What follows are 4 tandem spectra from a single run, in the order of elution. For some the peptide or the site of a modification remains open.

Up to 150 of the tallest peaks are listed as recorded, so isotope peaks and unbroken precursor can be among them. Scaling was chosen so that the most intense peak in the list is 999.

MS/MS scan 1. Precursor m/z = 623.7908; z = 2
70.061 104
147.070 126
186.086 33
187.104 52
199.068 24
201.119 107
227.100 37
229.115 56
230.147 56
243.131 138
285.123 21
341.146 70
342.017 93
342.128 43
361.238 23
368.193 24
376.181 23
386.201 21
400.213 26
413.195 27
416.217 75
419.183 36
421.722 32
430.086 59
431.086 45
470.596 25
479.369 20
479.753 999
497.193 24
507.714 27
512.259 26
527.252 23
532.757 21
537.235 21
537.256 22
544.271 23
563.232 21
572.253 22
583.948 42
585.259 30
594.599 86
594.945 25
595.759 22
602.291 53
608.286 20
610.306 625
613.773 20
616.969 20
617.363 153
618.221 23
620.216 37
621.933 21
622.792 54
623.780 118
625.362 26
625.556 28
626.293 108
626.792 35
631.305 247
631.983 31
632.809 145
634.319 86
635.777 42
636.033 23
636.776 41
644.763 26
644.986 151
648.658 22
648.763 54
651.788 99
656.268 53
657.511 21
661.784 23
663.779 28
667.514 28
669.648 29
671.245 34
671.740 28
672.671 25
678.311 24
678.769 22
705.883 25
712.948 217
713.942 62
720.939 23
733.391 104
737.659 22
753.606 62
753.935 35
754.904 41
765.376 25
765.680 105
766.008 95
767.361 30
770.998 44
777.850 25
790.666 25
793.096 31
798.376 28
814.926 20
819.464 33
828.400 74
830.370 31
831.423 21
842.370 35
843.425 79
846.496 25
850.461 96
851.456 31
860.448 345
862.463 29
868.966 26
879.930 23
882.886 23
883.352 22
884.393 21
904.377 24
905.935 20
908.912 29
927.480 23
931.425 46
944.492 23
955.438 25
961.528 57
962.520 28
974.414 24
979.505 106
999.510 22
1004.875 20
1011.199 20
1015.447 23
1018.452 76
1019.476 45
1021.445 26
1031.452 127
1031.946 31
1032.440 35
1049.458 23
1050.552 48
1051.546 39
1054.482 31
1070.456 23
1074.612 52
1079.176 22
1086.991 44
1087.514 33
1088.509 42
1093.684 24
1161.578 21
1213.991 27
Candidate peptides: unassigned
Precursor neutral mass: 1245.567 Da

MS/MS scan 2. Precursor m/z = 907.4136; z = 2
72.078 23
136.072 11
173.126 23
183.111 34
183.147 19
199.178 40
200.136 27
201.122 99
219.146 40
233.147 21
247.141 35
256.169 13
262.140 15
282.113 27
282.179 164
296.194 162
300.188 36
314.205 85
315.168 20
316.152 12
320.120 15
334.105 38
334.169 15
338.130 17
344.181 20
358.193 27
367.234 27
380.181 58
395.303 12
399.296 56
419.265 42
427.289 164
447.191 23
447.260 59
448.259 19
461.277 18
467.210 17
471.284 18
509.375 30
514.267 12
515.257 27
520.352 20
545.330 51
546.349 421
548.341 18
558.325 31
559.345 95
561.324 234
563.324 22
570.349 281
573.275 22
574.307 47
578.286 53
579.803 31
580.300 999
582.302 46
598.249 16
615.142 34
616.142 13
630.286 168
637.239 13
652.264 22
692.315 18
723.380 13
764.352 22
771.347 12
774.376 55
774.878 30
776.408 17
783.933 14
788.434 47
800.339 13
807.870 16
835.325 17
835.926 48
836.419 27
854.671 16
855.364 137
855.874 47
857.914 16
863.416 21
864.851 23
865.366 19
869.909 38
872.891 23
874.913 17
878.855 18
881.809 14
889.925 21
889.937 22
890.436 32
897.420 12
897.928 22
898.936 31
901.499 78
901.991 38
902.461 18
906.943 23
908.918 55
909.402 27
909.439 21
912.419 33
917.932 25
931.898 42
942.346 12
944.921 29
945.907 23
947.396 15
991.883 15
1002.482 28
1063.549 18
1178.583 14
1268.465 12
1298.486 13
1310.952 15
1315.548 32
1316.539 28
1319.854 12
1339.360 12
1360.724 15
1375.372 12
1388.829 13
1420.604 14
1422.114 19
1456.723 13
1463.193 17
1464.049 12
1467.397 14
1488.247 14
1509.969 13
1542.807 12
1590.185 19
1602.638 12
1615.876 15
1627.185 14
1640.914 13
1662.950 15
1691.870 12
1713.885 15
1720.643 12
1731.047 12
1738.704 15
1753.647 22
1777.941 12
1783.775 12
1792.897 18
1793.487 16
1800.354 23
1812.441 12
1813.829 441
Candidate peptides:
1. TMGTNMDPNTAYQTIR (prob. 0.55)
2. another sequence or form (prob. 0.45)
Precursor neutral mass: 1812.813 Da
Fragment ions: y9 1063.549; y10 1178.583; precursor 1813.829

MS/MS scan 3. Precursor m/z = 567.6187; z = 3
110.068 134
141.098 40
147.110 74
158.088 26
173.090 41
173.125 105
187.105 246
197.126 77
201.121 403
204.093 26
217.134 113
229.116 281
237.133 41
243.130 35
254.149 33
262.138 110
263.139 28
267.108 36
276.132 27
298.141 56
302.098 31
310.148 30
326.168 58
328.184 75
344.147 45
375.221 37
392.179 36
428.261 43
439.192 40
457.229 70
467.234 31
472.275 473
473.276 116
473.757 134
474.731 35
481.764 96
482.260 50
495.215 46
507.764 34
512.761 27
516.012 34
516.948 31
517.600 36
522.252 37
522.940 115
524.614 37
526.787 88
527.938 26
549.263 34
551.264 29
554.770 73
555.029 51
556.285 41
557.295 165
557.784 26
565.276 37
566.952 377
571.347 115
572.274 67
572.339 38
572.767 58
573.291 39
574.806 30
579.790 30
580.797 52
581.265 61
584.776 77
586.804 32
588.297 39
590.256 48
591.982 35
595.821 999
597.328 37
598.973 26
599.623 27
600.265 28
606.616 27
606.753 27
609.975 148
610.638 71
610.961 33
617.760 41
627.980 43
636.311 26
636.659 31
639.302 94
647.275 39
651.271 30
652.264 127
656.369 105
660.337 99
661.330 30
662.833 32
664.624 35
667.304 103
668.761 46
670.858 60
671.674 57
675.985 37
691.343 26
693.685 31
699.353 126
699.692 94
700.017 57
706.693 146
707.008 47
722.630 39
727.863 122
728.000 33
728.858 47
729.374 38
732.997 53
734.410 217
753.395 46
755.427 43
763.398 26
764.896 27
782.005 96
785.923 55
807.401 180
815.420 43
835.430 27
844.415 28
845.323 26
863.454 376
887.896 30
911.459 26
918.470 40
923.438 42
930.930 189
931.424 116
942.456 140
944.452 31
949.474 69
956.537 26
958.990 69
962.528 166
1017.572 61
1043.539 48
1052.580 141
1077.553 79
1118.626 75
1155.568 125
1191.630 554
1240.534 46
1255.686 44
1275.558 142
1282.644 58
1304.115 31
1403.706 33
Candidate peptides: unknown
Precursor neutral mass: 1699.834 Da

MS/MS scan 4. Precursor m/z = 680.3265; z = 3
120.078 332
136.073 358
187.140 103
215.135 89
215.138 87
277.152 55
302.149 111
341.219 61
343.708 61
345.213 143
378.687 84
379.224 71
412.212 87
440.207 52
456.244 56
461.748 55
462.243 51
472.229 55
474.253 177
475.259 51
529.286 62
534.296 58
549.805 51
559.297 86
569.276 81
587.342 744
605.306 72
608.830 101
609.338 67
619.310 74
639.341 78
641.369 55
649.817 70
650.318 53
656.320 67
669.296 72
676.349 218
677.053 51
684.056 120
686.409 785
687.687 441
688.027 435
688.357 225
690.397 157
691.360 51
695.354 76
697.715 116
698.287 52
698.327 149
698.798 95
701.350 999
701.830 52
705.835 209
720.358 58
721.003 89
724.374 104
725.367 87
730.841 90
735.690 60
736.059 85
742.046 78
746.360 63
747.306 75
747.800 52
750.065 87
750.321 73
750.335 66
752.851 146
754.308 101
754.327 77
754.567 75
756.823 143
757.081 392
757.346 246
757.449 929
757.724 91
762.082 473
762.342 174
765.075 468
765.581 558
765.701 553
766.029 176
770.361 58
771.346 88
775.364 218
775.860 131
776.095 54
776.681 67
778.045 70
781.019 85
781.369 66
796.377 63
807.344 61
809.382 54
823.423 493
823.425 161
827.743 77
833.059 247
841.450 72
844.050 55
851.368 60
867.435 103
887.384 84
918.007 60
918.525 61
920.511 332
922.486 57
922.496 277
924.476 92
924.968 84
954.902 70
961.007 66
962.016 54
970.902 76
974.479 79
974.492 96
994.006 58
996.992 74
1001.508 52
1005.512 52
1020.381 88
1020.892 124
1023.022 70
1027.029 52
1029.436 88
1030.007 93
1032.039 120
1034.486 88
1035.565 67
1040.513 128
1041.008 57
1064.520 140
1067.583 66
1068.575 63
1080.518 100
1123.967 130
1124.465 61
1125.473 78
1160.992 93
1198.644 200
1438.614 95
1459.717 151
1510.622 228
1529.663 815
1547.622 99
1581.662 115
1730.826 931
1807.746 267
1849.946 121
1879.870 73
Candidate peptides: unknown
Precursor neutral mass: 2037.958 Da

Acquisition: This sample is of Cuniculiplasma divulgatum origin. Sample details: strain: S5 (JCM 30642T); material: cells; medium: modified DSMZ medium 88. The proteins were cleaved with trypsin.